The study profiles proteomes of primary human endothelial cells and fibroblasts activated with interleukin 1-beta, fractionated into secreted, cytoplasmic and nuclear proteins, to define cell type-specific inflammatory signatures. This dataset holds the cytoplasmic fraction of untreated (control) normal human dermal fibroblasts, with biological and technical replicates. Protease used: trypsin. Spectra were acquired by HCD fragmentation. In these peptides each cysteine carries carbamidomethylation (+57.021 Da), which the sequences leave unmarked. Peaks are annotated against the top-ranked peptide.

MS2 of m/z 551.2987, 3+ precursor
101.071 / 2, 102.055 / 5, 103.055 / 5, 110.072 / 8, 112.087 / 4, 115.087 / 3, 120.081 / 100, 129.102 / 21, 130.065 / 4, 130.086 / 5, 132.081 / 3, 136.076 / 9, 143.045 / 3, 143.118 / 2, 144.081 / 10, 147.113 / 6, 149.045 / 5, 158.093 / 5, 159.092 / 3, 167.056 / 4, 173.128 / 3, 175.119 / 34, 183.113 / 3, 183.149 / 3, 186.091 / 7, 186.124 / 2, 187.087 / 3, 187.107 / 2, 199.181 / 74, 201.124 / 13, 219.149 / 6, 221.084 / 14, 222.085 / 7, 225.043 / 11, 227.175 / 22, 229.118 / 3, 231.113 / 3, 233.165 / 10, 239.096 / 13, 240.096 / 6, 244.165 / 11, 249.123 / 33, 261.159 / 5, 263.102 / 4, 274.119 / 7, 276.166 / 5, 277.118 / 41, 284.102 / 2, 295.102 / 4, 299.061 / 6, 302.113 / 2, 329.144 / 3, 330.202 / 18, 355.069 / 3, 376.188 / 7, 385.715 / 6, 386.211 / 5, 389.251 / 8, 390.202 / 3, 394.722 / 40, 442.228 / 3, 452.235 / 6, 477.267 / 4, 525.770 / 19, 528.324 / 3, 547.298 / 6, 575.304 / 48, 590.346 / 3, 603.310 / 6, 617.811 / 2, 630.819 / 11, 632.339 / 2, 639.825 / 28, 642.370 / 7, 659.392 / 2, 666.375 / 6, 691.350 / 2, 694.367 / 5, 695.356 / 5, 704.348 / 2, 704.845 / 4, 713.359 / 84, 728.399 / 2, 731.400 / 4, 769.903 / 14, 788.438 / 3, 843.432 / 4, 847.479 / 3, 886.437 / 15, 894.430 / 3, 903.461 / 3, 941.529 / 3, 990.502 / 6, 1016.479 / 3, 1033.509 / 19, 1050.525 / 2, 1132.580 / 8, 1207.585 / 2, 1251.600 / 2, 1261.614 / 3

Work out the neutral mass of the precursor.
M = (m/z − 1.00728) × 3 = 1650.874 Da.

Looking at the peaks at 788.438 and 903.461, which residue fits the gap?
Subtraction gives 115.023, which matches the residue mass of aspartate (D) (115.027).

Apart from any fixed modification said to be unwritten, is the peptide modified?
No modifications to list.

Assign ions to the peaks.
175.119 (y1 +R), 276.166 (y2 +T), 389.251 (y3 +L), 659.392 (y5 +NR), 330.202 (y5²⁺), 788.438 (y6 +E), 394.722 (y6²⁺), 903.461 (y7 +D), 452.235 (y7²⁺), 1050.525 (y8 +F), 525.770 (y8²⁺), 575.304 (y9²⁺ +V), 639.825 (y10²⁺ +E), 713.359 (y11²⁺ +F), 769.903 (y12²⁺ +L), 227.175 (b2 +LL), 158.093 (y1-NH3), 186.124 (y3-H2O²⁺), 528.324 (y4-NH3), 642.370 (y5-NH3), 385.715 (y6-H2O²⁺), 386.211 (y6-NH3²⁺), 886.437 (y7-NH3), 1033.509 (y8-NH3), 1132.580 (y9-NH3), 1261.614 (y10-NH3), 630.819 (y10-H2O²⁺), 704.348 (y11-H2O²⁺), 704.845 (y11-NH3²⁺), 199.181 (a2), 201.124 (int(EV-CO)), 229.118 (int(EV)), 233.165 (int(LF-CO)), 249.123 (int(FE-CO)), 261.159 (int(LF)), 263.102 (int(FD)), 277.118 (int(FE)), 376.188 (int(FEV)), 390.202 (int(LFE)), 102.055 (immonium E), 112.087 (immonium R-NH3), 120.081 (immonium F)

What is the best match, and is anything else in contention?
* LLFEVFDENRLTR	0.99